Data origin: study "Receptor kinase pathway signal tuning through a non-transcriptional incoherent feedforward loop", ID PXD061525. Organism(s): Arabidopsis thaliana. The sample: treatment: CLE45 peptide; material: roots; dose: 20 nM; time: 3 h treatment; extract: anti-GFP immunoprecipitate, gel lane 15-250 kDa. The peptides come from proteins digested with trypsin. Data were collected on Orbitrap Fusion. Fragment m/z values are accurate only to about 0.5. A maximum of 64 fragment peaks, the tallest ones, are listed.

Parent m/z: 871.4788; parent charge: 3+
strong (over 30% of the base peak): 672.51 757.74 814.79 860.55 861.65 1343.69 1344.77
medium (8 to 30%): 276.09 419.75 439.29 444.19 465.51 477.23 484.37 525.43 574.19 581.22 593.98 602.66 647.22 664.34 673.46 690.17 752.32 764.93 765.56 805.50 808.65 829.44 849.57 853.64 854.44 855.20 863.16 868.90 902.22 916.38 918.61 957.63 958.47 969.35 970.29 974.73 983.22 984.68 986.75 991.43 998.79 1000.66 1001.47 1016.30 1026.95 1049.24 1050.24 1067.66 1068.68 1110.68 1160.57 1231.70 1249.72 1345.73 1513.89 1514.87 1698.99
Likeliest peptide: AGM(ox)LQGVEIALGLPEGSLPKPVYTR
Confidence in the match: 0.90
Molecular formula: C117H194N30O35S | Theoretical neutral mass: 2611.4044 Da | Cleavages seen: 6 of 24 | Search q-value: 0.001 | Observed mass: 2611.415 Da | Stretches of unproven order: A1-G6, V7-I9, A10-L11, G12-L13, P14-L18, P19-V22, Y23-R25
Interpreted peaks:
672.51 y12^2+
1343.69 y12
1344.77 y12 isotope
860.55 y7
757.74 y14^2+
276.09 y2 or b3
849.57 y16^2+
439.29 y3
1514.87 y14 isotope
1513.89 y14
574.19 b6